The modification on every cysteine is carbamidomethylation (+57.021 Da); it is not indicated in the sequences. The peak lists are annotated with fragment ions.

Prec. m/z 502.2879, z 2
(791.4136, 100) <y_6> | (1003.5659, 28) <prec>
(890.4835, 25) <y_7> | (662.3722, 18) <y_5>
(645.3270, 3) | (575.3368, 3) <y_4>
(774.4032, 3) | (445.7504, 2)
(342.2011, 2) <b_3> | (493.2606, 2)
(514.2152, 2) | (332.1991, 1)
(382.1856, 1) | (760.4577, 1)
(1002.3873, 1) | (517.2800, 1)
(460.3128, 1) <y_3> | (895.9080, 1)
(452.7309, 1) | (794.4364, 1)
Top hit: IVESDK(+72.02)LK (toss-up) / IVESDKLK(+72.02) (long shot)
Neutral mass: 1002.561 Da

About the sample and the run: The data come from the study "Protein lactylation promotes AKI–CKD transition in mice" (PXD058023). The specimen is from Mus musculus. The sample was digested using trypsin. Spectra were acquired on timsTOF Pro. Where isotope peaks gave a fragment's charge, it was converted to its singly charged m/z.